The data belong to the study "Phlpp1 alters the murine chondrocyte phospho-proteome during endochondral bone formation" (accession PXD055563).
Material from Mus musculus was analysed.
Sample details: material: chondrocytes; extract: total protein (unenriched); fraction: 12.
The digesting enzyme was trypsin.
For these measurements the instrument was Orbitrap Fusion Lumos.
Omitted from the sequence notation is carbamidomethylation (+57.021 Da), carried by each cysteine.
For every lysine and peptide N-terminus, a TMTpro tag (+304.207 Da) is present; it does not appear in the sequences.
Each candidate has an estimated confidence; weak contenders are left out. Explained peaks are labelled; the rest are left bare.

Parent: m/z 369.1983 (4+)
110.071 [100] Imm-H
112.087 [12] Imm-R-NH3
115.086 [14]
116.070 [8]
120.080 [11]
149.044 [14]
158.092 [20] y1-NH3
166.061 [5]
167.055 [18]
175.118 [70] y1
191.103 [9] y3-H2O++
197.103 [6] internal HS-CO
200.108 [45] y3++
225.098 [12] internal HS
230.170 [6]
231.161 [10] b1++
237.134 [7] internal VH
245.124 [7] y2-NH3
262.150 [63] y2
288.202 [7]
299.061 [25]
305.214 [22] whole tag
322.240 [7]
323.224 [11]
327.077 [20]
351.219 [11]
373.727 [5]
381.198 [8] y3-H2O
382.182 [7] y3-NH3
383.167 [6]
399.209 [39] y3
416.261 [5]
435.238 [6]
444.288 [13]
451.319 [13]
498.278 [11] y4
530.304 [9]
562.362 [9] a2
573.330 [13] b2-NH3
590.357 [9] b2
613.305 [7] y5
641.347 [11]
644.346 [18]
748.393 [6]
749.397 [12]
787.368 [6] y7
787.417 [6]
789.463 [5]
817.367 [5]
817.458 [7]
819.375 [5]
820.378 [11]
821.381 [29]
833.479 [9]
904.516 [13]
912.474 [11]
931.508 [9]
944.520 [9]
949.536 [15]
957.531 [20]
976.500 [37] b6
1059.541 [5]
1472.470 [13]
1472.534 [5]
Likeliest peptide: REPSSDVHSR, very high, 99%
Share of listed intensity explained: 55%
Bonds covered: 8 of 9
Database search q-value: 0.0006
From protein: Nuclear cap-binding protein subunit 3 (Ncbp3, Q8BZR9)
Residues: 508-517
Organism: Mus musculus
Measured neutral mass: 1472.764 Da
Order not fixed by the main ion series: none